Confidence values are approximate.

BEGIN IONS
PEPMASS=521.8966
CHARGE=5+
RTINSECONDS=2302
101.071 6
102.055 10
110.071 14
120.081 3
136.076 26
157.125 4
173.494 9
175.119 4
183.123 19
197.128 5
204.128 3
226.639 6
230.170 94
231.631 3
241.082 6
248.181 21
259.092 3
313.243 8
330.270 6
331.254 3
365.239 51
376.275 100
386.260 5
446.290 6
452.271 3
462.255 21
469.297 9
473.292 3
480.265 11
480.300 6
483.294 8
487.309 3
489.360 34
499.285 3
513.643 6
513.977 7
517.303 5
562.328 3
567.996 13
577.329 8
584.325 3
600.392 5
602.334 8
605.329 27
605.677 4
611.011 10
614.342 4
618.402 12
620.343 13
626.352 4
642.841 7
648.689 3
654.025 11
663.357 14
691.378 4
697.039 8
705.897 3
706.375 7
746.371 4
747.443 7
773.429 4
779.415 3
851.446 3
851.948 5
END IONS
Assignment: (tmt)-YSQK(tmt)EDK(tmt)YEEEIK(tmt) (prob. 0.99)
Modifications: a TMT 6/10/11-plex tag on the N-terminus, a TMT 6/10/11-plex tag on K4, a TMT 6/10/11-plex tag on K7 and a TMT 6/10/11-plex tag on K13 | Precursor mass error: +0.3 ppm | Backbone bonds with an ion: 8 of 12 | Residues the ladder does not order: Y1-S2, Q3-K4, E5-D6, K7-Y8
Assigned peaks: immonium Q (101.071) | immonium E (102.055) | immonium Y (136.076) | tag ion (230.170) | internal EE-H2O (241.082) | internal EE (259.092) | a(1) (365.239) | y(1) (376.275) | a(2) (452.271) | b(2)-H2O (462.255) | internal K(tmt)E-H2O (469.297) | internal DK(tmt) (473.292) | b(2) (480.265) | b(4)^2 (483.294) | internal K(tmt)E (487.309) | y(2) (489.360) | b(8)^3 (577.329) | internal K(tmt)ED-H2O (584.325) | y(3)-H2O (600.392) | internal K(tmt)ED (602.334) | b(6)^2 (605.329) | y(3) (618.402) | b(9)^3 (620.343) | b(10)^3 (663.357) | b(11)^3 (706.375) | y(4) (747.443) | internal K(tmt)YEE (779.415)

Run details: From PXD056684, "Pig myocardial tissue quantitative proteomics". Sample source (organism): Sus scrofa domesticus. Sample conditions: strain: Large White; material: myocardial tissue. Proteins were proteolysed with trypsin. Measured on Orbitrap Fusion (HCD).